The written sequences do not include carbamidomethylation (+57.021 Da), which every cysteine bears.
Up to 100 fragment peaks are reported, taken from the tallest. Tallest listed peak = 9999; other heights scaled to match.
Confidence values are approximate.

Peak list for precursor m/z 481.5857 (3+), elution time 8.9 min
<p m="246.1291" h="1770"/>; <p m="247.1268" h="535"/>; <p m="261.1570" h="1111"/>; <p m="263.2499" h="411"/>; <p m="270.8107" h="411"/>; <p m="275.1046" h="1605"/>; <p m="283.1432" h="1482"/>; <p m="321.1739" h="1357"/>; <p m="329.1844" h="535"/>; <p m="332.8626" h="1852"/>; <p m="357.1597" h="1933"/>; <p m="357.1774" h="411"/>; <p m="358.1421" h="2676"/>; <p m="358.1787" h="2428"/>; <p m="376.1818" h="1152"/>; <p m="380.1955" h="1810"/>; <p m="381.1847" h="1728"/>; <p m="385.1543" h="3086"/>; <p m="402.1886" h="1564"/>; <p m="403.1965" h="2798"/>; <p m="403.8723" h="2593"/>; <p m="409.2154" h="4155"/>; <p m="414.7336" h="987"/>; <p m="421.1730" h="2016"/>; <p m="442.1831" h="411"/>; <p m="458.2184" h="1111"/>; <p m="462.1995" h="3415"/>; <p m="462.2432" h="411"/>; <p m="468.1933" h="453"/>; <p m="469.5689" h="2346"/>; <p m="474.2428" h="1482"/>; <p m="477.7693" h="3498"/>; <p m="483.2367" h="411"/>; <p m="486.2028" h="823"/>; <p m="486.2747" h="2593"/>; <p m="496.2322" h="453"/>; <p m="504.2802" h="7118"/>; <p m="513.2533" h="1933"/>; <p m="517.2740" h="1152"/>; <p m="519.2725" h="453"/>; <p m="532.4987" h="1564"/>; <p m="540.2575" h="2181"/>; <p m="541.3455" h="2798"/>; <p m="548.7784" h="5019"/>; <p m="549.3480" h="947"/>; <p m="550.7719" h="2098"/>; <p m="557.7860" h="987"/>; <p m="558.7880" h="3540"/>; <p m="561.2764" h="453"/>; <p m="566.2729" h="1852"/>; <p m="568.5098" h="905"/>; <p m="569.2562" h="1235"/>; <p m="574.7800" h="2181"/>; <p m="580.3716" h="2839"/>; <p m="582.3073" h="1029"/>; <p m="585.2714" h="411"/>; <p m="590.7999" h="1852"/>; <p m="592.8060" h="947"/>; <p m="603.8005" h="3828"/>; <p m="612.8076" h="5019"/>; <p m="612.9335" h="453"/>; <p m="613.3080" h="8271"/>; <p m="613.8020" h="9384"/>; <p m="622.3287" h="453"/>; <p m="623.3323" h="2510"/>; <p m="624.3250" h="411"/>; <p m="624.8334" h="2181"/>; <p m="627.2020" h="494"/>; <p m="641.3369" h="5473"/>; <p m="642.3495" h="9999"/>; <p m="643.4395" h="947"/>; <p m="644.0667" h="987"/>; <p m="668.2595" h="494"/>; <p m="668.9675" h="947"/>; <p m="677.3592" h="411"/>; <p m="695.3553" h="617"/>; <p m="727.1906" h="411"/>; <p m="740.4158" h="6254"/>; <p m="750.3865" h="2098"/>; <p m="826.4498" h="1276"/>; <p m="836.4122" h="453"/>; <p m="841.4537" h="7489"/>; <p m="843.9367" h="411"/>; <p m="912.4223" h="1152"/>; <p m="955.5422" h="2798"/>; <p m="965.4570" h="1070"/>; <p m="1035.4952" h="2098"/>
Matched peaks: y3 261.16, y6²⁺ 321.17, b3 329.18, y4 376.18, CLTV internal 474.24, y9²⁺ 477.77, y5 504.28, y10-H2O²⁺ 548.78, y10²⁺ 557.79, b5-NH3 585.27, y11-H2O²⁺ 612.81, y11-NH3²⁺ 613.31, y6 641.34, y7 740.42, y8 841.45
Ranked matches: {"SIQCLTVHKN(deam)GGK": "almost certain"}
Mods: deamidation on N10; Formula: C60H103N19O20S; Precursor mass error: +0.4 ppm; Intensity explained: 31%; Cleavages seen: 8 of 12; Observed mass: 1441.735 Da

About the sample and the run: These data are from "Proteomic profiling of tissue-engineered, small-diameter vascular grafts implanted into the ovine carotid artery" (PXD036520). Derived from Ovis aries. The proteins had been digested by trypsin. Acquisition was done on timsTOF Pro.